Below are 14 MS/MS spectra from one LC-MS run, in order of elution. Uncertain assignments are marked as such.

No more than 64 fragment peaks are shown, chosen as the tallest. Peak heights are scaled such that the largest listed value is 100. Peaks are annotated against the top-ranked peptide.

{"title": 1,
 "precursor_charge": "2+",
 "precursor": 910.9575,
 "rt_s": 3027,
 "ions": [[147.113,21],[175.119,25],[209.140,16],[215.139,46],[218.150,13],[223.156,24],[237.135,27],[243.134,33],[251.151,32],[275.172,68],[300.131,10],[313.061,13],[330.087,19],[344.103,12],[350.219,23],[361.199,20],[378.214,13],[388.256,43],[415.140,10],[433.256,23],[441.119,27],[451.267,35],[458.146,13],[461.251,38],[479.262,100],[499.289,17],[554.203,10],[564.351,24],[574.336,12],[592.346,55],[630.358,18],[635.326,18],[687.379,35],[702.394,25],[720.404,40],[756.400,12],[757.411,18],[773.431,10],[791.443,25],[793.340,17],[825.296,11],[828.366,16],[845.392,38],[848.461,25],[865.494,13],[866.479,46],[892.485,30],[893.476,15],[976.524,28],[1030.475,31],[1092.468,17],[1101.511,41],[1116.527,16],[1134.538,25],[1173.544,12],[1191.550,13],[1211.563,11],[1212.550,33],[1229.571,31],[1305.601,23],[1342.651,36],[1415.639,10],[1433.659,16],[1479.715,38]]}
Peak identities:
| m/z | ion |
|---|---|
| 147.113 | y1 |
| 209.140 | internal-VH-CO |
| 215.139 | a2 |
| 223.156 | internal-HI-CO |
| 237.135 | internal-VH |
| 243.134 | b2 |
| 251.151 | internal-HI |
| 300.131 | internal-GNQ |
| 350.219 | internal-IVH |
| 451.267 | a4 |
| 461.251 | b4-H2O |
| 479.262 | b4 |
| 564.351 | a5 |
| 574.336 | b5-H2O |
| 592.346 | b5 |
| 702.394 | b6-H2O |
| 720.404 | b6 |
| 773.431 | b7-H2O |
| 791.443 | b7 |
| 828.366 | y8-NH3 |
| 845.392 | y8 |
| 848.461 | b8 |
| 976.524 | b9 |
| 1030.475 | y10 |
| 1101.511 | y11 |
| 1211.563 | y12-H2O |
| 1212.550 | y12-NH3 |
| 1229.571 | y12 |
| 1342.651 | y13 |
| 1479.715 | y14 |
Candidate: EIVHIQAGQC(+57.02)GNQIGS(-18.01)K [80%]

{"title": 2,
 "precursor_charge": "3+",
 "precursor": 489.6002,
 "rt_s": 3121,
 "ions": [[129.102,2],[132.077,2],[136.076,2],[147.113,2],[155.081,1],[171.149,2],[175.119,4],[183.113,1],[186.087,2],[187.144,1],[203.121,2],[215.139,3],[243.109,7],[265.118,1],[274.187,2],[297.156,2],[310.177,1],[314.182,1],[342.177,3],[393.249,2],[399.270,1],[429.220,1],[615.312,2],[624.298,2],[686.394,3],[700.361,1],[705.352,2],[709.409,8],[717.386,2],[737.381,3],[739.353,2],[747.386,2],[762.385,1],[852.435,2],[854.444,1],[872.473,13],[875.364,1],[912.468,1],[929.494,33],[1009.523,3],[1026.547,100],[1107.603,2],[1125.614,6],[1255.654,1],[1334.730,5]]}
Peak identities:
| m/z | ion |
|---|---|
| 136.076 | Y immonium |
| 155.081 | internal-PG |
| 175.119 | y1 |
| 186.087 | internal-GQ |
| 243.109 | b3 |
| 314.182 | a4 |
| 342.177 | b4 |
| 709.409 | y6 |
| 872.473 | y7 |
| 912.468 | y8-NH3 |
| 929.494 | y8 |
| 1009.523 | y9-NH3 |
| 1026.547 | y9 |
| 1125.614 | y10 |
Candidate: GGQVVPGYGH(+57.02)AVLR [70%]

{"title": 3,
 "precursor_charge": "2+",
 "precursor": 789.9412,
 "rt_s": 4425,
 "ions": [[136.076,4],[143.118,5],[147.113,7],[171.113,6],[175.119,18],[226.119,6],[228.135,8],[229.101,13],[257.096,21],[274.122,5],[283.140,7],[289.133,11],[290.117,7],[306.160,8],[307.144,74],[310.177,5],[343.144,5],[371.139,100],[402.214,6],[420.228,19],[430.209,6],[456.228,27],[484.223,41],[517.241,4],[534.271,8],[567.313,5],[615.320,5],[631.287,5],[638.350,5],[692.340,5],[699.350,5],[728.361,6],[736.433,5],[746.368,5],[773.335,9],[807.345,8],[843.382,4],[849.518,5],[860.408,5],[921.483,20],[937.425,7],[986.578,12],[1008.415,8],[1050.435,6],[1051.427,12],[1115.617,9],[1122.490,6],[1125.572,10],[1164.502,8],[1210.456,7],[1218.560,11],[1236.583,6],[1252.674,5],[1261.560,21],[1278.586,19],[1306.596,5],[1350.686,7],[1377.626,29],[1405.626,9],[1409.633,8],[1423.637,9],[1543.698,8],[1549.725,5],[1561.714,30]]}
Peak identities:
| m/z | ion |
|---|---|
| 175.119 | y1 |
| 228.135 | b2 |
| 310.177 | b3-NH3 |
| 736.433 | y6 |
| 849.518 | y7 |
| 986.578 | y8 |
| 1115.617 | y9 |
| 1252.674 | y10 |
Candidate: LNVHEHISFTLLR [90%]
Modified residues: none; Formula: C72H115N21O19; Monoisotopic mass: 1577.8678 Da; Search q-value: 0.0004

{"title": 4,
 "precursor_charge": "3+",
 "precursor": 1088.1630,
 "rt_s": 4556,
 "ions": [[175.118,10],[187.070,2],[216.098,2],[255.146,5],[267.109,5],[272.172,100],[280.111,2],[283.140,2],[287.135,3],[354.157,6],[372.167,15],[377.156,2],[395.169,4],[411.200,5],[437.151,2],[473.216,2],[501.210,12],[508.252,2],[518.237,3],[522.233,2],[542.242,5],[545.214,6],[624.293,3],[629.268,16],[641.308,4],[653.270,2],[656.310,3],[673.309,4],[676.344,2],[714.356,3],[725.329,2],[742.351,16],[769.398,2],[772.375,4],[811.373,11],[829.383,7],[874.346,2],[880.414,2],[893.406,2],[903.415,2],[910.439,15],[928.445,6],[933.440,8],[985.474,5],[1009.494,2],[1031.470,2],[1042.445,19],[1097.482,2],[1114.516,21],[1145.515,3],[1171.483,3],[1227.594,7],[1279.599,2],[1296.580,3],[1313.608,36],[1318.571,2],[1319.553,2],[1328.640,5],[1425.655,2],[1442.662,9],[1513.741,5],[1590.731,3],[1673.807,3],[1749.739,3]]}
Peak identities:
| m/z | ion |
|---|---|
| 175.118 | y1 |
| 187.070 | internal-GE |
| 216.098 | internal-TN |
| 255.146 | y2-NH3 |
| 267.109 | internal-HE |
| 272.172 | y2 |
| 283.140 | internal-PAN |
| 287.135 | internal-TNA |
| 354.157 | b3-H2O |
| 372.167 | b3 |
| 377.156 | internal-HEQ-H2O |
| 395.169 | internal-HEQ |
| 411.200 | internal-PANQ |
| 437.151 | internal-C(+57.02)FE |
| 473.216 | a4 |
| 501.210 | b4 |
| 508.252 | internal-HEQL |
| 629.268 | b5 |
| 656.310 | b12-NH3^2+ |
| 714.356 | a6 |
| 725.329 | b6-NH3 |
| 742.351 | b6 |
| 811.373 | b7-H2O |
| 829.383 | b7 |
| 903.415 | y7 |
| 910.439 | b8-H2O |
| 928.445 | b8 |
| 985.474 | b9 |
| 1031.470 | y8 |
| 1097.482 | b10-NH3 |
| 1114.516 | b10 |
| 1145.515 | y9 |
| 1227.594 | b11 |
| 1296.580 | y11-NH3 |
| 1313.608 | y11 |
| 1328.640 | b12 |
| 1425.655 | b13-NH3 |
| 1513.741 | b14 |
| 1749.739 | y14 |
Candidate: AYHEQLSVGEITNAC(+57.02)FEPANQM(+15.99)VKC(+57.02)D(-18.01)PR [60%]; else AYHEQLSVGEITNAC(+57.02)FEPANQMVKC(+57.02)D(-18.01)P(+15.99)R [20%]

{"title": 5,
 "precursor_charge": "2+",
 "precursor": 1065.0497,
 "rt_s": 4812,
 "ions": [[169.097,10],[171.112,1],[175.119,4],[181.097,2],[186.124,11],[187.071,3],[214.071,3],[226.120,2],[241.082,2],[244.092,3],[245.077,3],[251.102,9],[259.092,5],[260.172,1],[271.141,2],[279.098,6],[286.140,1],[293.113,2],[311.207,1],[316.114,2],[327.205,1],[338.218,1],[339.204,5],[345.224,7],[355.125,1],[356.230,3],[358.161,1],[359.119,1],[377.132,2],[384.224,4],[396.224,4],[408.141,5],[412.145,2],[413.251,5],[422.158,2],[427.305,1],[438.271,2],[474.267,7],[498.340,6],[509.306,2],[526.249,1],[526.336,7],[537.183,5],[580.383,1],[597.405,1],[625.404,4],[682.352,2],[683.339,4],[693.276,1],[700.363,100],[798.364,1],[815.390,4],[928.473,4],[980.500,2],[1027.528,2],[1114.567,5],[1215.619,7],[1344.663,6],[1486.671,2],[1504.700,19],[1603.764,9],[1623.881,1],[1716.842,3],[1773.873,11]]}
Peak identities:
| m/z | ion |
|---|---|
| 171.112 | b2 |
| 175.119 | y1 |
| 187.071 | internal-EG |
| 241.082 | internal-EE-H2O |
| 259.092 | internal-EE |
| 316.114 | internal-EEG |
| 338.218 | b3-H2O |
| 339.204 | b3-NH3 |
| 345.224 | y3 |
| 356.230 | b3 |
| 396.224 | b4-NH3 |
| 413.251 | b4 |
| 474.267 | y4 |
| 498.340 | a5 |
| 509.306 | b5-NH3 |
| 526.249 | internal-PEEGI |
| 526.336 | b5 |
| 597.405 | a6 |
| 625.404 | b6 |
| 682.352 | y6-H2O |
| 683.339 | y6-NH3 |
| 700.363 | y6 |
| 798.364 | y7-NH3 |
| 815.390 | y7 |
| 928.473 | y8 |
| 1114.567 | y10 |
| 1215.619 | y11 |
| 1344.663 | y12 |
| 1486.671 | y13-H2O |
| 1504.700 | y13 |
| 1603.764 | y14 |
| 1716.842 | y15 |
| 1773.873 | y16 |
Candidate: GIK(+57.02)GLVC(+57.02)ETSVLDPEEGIR [50%]; else (+57.02)-GIKGLVC(+57.02)ETSVLDPEEGIR [40%]

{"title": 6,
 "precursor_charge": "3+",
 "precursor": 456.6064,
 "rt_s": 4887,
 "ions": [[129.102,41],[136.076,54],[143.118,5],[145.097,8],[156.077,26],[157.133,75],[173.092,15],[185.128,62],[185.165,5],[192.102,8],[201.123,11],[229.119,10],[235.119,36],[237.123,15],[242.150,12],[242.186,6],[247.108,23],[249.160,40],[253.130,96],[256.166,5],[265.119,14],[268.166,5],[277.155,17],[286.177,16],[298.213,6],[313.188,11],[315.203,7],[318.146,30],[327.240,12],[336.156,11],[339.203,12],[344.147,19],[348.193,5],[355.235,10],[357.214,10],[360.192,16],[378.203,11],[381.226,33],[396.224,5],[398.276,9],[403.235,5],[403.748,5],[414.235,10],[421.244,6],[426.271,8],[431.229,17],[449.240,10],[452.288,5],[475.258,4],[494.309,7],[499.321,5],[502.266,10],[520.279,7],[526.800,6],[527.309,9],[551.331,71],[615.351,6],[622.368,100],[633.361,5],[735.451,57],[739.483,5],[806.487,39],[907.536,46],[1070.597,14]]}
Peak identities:
| m/z | ion |
|---|---|
| 136.076 | Y immonium |
| 145.097 | internal-TA-CO |
| 156.077 | y1 |
| 157.133 | a2 |
| 173.092 | internal-TA |
| 185.128 | b2 |
| 235.119 | y2-H2O |
| 237.123 | internal-YT-CO |
| 242.150 | internal-LAG |
| 242.186 | internal-IK |
| 247.108 | internal-YT-H2O |
| 249.160 | internal-LY-CO |
| 253.130 | y2 |
| 256.166 | internal-ALA |
| 265.119 | internal-YT |
| 268.166 | internal-TAL-H2O |
| 277.155 | internal-LY |
| 286.177 | internal-TAL |
| 298.213 | b3 |
| 313.188 | internal-ALAG |
| 318.146 | internal-YTA-H2O |
| 336.156 | internal-YTA |
| 348.193 | internal-ALY |
| 355.235 | internal-LAGI |
| 357.214 | internal-TALA |
| 360.192 | internal-LYT-H2O |
| 378.203 | internal-LYT |
| 381.226 | y3 |
| 403.748 | y8^2+ |
| 449.240 | internal-ALYT |
| 494.309 | y4 |
| 526.800 | y10-H2O^2+ |
| 551.331 | y5 |
| 615.351 | b6-H2O |
| 622.368 | y6 |
| 633.361 | b6 |
| 735.451 | y7 |
| 806.487 | y8 |
| 907.536 | y9 |
| 1070.597 | y10 |
Candidate: LALYTALAGIKPH [99%]
Modified residues: none; Formula: C65H106N16O16; Monoisotopic mass: 1366.7973 Da; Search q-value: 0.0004

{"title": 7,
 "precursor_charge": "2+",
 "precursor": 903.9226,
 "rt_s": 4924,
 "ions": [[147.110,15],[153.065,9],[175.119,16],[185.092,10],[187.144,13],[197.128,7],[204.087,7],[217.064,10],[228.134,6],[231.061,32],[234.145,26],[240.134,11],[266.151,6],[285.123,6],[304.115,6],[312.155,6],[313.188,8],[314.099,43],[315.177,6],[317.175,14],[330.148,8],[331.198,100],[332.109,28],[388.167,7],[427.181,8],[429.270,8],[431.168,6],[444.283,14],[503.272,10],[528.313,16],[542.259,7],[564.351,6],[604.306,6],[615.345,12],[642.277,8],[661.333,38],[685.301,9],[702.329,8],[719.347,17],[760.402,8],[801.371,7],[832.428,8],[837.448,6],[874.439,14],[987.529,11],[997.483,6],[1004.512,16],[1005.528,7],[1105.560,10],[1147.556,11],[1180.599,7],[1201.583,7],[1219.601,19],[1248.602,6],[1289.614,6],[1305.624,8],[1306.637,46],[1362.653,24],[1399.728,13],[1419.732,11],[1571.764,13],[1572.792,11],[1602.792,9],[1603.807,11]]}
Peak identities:
| m/z | ion |
|---|---|
| 147.110 | y1 |
| 185.092 | internal-PS |
| 228.134 | internal-LN |
| 231.061 | b2 |
| 234.145 | y2 |
| 304.115 | a3 |
| 313.188 | y3-H2O |
| 314.099 | b3-H2O |
| 331.198 | y3 |
| 332.109 | b3 |
| 388.167 | internal-C(+57.02)LN |
| 427.181 | b4-H2O |
| 431.168 | internal-NVGC(+57.02) |
| 444.283 | y4 |
| 604.306 | y5 |
| 642.277 | b7-H2O |
| 661.333 | y6 |
| 760.402 | y7 |
| 874.439 | y8 |
| 987.529 | y9 |
| 1147.556 | y10 |
| 1248.602 | y11 |
| 1305.624 | y12 |
| 1362.653 | y13 |
Candidate: N(+0.98)DTLGGTC(+57.02)LNVGC(+57.02)IPSK [98%]
Modified residues: deamidation on N1, carbamidomethylation on C8 and carbamidomethylation on C13; Formula: C73H123N21O28S2; Monoisotopic mass: 1805.8288 Da; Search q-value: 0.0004

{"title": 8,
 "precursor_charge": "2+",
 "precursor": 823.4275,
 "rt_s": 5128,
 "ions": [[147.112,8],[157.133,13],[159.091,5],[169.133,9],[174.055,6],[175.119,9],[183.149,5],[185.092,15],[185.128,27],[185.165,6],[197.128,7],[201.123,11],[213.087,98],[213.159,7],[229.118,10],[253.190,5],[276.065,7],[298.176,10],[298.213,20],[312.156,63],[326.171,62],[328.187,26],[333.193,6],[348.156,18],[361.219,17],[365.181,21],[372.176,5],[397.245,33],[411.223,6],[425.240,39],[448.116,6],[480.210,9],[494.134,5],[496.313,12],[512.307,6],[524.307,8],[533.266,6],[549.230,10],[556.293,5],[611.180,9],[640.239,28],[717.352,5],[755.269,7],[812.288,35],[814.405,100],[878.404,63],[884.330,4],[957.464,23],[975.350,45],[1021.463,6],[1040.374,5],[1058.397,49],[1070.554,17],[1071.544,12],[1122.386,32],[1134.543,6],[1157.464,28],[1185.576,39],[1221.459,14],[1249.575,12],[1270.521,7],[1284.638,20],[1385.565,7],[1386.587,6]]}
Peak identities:
| m/z | ion |
|---|---|
| 157.133 | a2 |
| 175.119 | y1 |
| 185.128 | b2 |
| 298.213 | b3 |
| 361.219 | y3 |
| 512.307 | b5 |
| 717.352 | y7-CH4SO |
| 814.405 | y8-CH4SO |
| 878.404 | y8 |
| 957.464 | y9-CH4SO |
| 1021.463 | y9 |
| 1134.543 | y10 |
| 1185.576 | y11-CH4SO |
| 1249.575 | y11 |
| 1284.638 | y12-CH4SO |
Candidate: AILVDLE(+14.02)PGTM(+15.99)DSVR [25%]; else AILVDLE(+14.02)P(+15.99)GTMDSVR [15%]

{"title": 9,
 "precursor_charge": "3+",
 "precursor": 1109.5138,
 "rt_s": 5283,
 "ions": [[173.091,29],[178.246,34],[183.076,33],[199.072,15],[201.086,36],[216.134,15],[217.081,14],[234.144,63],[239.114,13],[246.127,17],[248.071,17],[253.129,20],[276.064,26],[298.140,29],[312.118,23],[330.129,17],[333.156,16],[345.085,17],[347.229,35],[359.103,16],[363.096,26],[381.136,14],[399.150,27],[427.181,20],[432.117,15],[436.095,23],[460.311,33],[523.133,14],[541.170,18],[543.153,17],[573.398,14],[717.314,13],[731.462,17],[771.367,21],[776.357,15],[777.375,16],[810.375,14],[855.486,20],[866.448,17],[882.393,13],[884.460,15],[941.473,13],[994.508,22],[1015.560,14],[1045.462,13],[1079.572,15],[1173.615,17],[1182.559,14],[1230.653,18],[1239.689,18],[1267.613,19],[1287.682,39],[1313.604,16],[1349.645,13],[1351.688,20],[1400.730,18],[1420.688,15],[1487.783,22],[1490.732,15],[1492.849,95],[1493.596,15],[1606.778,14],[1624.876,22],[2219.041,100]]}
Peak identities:
| m/z | ion |
|---|---|
| 173.091 | a2 |
| 183.076 | b2-H2O |
| 201.086 | b2 |
| 216.134 | y2-H2O |
| 234.144 | y2 |
| 312.118 | b3-H2O |
| 330.129 | b3 |
| 333.156 | internal-QGF |
| 347.229 | y3 |
| 436.095 | internal-C(+57.02)DC(+57.02) |
| 460.311 | y4 |
| 573.398 | y5 |
| 731.462 | y7 |
| 1079.572 | y11 |
| 1287.682 | y15-CH4SO |
| 1351.688 | y15 |
Candidate: EAENC(+57.02)DC(+57.02)LQGFQLAHSLGGGTGSGM(+15.99)GTLLISK with an M+2 precursor [40%]; else EAEN(+0.98)C(+57.02)DC(+57.02)LQGFQLAHSLGGGTGSGM(+15.99)GTLLISK with an M+1 precursor [35%]; else EAENC(+57.02)DC(+57.02)LQ(+0.98)GFQLAHSLGGGTGSGM(+15.99)GTLLISK with an M+1 precursor [5%]; else EAENC(+57.02)DC(+57.02)LQGFQ(+0.98)LAHSLGGGTGSGM(+15.99)GTLLISK with an M+1 precursor [5%]

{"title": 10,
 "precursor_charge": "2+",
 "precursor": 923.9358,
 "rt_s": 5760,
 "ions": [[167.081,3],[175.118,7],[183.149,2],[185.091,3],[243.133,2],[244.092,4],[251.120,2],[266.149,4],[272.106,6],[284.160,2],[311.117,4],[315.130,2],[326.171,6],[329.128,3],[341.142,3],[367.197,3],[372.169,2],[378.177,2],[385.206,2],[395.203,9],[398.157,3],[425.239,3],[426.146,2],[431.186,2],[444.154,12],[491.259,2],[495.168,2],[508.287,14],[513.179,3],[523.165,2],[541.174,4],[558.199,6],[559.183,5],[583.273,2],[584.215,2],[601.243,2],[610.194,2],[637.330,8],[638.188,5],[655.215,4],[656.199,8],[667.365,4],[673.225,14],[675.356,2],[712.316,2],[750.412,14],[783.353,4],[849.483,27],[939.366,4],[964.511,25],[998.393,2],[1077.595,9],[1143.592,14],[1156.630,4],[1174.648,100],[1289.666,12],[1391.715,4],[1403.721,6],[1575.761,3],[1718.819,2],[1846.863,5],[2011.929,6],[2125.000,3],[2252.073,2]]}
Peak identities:
| m/z | ion |
|---|---|
| 175.118 | y1 |
| 243.133 | internal-LE |
| 272.106 | b2 |
| 311.117 | b3-H2O |
| 326.171 | internal-DPI |
| 329.128 | b3 |
| 378.177 | y3-NH3 |
| 395.203 | y3 |
| 425.239 | internal-PIDV |
| 426.146 | b4-H2O |
| 444.154 | b4 |
| 491.259 | y4-NH3 |
| 508.287 | y4 |
| 541.174 | b5-NH3 |
| 558.199 | b5 |
| 637.330 | y5 |
| 655.215 | b6-H2O |
| 656.199 | b6-NH3 |
| 667.365 | internal-PIDVLE |
| 673.225 | b6 |
| 750.412 | y6 |
| 849.483 | y7 |
| 964.511 | y8 |
| 998.393 | b9 |
| 1077.595 | y9 |
| 1156.630 | y10-H2O |
| 1174.648 | y10 |
| 1289.666 | y11 |
| 1403.721 | y12 |
| 1575.761 | y14 |
| 1846.863 | p |
Candidate: C(+39.99)KGDNDPIDVLEIGYR [75%]

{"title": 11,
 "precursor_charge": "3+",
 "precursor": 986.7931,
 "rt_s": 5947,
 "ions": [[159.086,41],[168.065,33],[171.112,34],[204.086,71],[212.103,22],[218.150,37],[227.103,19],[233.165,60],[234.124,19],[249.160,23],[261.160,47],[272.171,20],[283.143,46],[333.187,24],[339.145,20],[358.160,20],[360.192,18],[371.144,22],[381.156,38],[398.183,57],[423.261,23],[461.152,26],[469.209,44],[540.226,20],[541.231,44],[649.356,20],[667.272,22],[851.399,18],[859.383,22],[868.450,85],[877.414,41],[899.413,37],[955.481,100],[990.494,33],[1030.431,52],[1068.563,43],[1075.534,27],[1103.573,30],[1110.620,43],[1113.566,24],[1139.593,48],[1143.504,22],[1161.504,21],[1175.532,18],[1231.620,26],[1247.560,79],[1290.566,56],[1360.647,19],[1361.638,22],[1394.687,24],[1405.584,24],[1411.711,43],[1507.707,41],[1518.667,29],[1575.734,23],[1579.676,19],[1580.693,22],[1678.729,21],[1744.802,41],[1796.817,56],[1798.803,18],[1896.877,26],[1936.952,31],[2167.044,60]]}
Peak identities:
| m/z | ion |
|---|---|
| 171.112 | b2 |
| 218.150 | y2 |
| 1247.560 | y11 |
| 1360.647 | y12 |
| 1507.707 | y13 |
| 1580.693 | b15-H2O |
| 1796.817 | y16 |
Candidate: GILGYTEDDVVSSDFIGDNH(+57.02)SSIFDAK [30%]

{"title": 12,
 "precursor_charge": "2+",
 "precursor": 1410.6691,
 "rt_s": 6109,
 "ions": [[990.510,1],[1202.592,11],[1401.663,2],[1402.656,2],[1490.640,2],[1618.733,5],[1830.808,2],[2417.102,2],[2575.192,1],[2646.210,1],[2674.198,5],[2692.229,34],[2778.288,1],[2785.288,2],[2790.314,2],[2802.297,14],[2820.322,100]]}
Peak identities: -
Candidate: none found

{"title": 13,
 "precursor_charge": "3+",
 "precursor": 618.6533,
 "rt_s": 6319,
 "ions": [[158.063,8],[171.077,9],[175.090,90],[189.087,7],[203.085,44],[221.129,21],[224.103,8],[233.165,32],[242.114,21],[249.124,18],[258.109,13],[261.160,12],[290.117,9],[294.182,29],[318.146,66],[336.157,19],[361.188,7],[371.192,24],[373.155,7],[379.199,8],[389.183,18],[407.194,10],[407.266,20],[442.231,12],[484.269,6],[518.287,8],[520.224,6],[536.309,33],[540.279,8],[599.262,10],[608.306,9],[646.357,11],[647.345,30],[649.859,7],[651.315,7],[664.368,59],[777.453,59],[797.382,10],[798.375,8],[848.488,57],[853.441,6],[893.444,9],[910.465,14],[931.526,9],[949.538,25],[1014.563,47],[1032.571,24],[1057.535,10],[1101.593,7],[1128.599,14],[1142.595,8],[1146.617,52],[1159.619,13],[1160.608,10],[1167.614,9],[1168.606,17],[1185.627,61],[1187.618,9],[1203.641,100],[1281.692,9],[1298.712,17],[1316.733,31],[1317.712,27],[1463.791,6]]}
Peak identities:
| m/z | ion |
|---|---|
| 171.077 | internal-ST-H2O |
| 175.090 | a2 |
| 189.087 | internal-ST |
| 203.085 | b2 |
| 221.129 | internal-TF-CO |
| 233.165 | internal-FI-CO |
| 249.124 | internal-TF |
| 258.109 | internal-QE |
| 261.160 | internal-FI |
| 290.117 | b3 |
| 294.182 | y2 |
| 318.146 | internal-STF-H2O |
| 336.157 | internal-STF |
| 371.192 | internal-IQE |
| 373.155 | b4-H2O |
| 407.194 | internal-ASTF |
| 407.266 | y3 |
| 442.231 | internal-AIQE |
| 520.224 | b5-H2O |
| 536.309 | y4 |
| 646.357 | y5-H2O |
| 647.345 | y5-NH3 |
| 649.859 | y12-H2O^2+ |
| 651.315 | b6 |
| 664.368 | y5 |
| 777.453 | y6 |
| 848.488 | y7 |
| 853.441 | y16-NH3^2+ |
| 931.526 | y8-H2O |
| 949.538 | y8 |
| 1014.563 | y9-H2O |
| 1032.571 | y9 |
| 1128.599 | y10-H2O |
| 1146.617 | y10 |
| 1185.627 | y11-H2O |
| 1203.641 | y11 |
| 1298.712 | y12-H2O |
| 1316.733 | y12 |
| 1463.791 | y13 |
Candidate: MASTFIGNT(-18.01)TAIQELFK [85%]; else MASTFIGNTT(-18.01)AIQELFK [5%]
Modified residues: dehydration on T9; Formula: C84H132N20O25S; Monoisotopic mass: 1852.9393 Da; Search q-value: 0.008

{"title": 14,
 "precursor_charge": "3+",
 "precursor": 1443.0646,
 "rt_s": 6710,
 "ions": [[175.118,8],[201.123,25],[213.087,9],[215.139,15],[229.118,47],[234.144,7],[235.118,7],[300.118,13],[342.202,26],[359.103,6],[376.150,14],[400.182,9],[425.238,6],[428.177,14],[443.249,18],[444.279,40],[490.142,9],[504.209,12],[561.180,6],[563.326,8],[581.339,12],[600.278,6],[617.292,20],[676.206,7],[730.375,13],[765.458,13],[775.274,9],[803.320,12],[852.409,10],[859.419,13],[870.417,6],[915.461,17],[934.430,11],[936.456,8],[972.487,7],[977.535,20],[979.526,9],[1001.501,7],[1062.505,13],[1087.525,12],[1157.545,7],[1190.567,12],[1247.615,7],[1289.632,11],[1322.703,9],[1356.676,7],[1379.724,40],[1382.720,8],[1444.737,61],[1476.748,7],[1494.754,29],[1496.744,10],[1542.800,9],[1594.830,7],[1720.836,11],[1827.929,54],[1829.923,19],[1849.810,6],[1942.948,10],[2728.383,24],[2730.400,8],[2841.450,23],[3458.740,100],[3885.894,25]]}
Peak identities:
| m/z | ion |
|---|---|
| 201.123 | a2 |
| 213.087 | internal-PD |
| 215.139 | internal-LT |
| 229.118 | b2 |
| 234.144 | y2 |
| 235.118 | internal-PH |
| 300.118 | internal-PDS |
| 342.202 | b3 |
| 376.150 | internal-PYD |
| 425.238 | b4-H2O |
| 428.177 | internal-PDSGA |
| 443.249 | b4 |
| 444.279 | y4 |
| 504.209 | internal-PYDQ |
| 563.326 | y5-H2O |
| 581.339 | y5 |
| 617.292 | internal-PYDQL |
| 730.375 | internal-PYDQLI |
| 765.458 | y7 |
| 852.409 | b9-H2O |
| 870.417 | b9 |
| 977.535 | y9 |
| 1322.703 | y12 |
| 1379.724 | y13 |
| 1476.748 | y14-H2O |
| 1494.754 | y14 |
| 1827.929 | y17 |
| 1942.948 | y36^2+ |
| 2728.383 | y25 |
| 2841.450 | y26 |
Candidate: DLLTPDSGAPYDQLIEIDLSTLEPHVN(+0.98)GPFTPDLAHPISK [90%]
Modified residues: deamidation on N27; Formula: C195H300N46O65; Monoisotopic mass: 4326.1584 Da; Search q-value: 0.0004

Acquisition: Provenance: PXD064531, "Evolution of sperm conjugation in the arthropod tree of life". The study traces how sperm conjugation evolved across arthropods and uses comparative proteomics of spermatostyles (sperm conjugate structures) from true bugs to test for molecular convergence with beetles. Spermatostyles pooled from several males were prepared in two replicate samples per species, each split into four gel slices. Experimental condition: organism: Cuerna striata; material: spermatostyles (pooled from several males); extract: SDS-PAGE gel slice, in-gel tryptic digest; fraction: gel slice 3. Protein digestion was performed with trypsin. Analysis was carried out on Orbitrap Fusion Lumos.